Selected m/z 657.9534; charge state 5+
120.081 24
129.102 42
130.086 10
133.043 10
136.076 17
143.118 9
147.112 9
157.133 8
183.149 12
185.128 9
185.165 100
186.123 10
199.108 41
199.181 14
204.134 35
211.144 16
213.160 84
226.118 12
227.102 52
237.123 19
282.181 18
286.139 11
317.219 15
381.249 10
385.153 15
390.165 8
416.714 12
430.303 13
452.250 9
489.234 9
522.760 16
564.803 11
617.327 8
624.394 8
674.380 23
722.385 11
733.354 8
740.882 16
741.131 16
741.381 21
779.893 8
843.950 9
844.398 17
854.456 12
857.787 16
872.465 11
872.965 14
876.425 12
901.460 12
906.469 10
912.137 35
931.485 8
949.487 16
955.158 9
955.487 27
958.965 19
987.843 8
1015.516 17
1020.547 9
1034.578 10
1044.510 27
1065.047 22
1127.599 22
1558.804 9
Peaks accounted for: 147.112 y1 +K | 204.134 y2 +G | 317.219 y3 +L | 430.303 y4 +I | 1020.547 y9 | 722.385 y12²⁺ +YFL | 1558.804 y13 +D | 779.893 y13²⁺ | 843.950 y14²⁺ +K | 901.460 y15²⁺ +D | 958.965 y16²⁺ +D | 1015.516 y17²⁺ +L | 1065.047 y18²⁺ +V | 857.787 y23³⁺ | 912.137 y24³⁺ +Y | 955.158 y25³⁺ +E | 213.160 b2 +VL | 129.102 y1-H2O | 130.086 y1-NH3 | 186.123 y2-H2O | 185.165 a2 | 183.149 int(LP-CO) | 199.108 int(PE-CO) | 211.144 int(LP) | 227.102 int(PE) | 286.139 int(GDI) | 390.165 int(PEY) | 120.081 immonium F | 136.076 immonium Y | 955.487 y25³⁺+i
Call: VLLPEYGGTKVVLDDKDYFLFRDGDILGK - firm, 99%
Modified residues: none; Backbone bonds with an ion: 16 of 28; Source protein: 10 kDa heat shock protein, mitochondrial (HSPE1, P61604); Location: 71-99; Taxon: Homo sapiens; Neutral mass: 3284.731 Da; Residues whose order the peaks leave open: V1-L2, L3-P4, G7-V11, Y18-L20, F21-D25

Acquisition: In terms of species, the sample is from Homo sapiens. Sample conditions: clinical group: histologically normal; time: fetal; material: ovary; extract: basic reversed-phase peptide fractionation; method: basic reversed-phase fractionation, LTQ Orbitrap Elite; fraction: 02. The protein sample was treated with trypsin for digestion. Fragment ions were generated by HCD.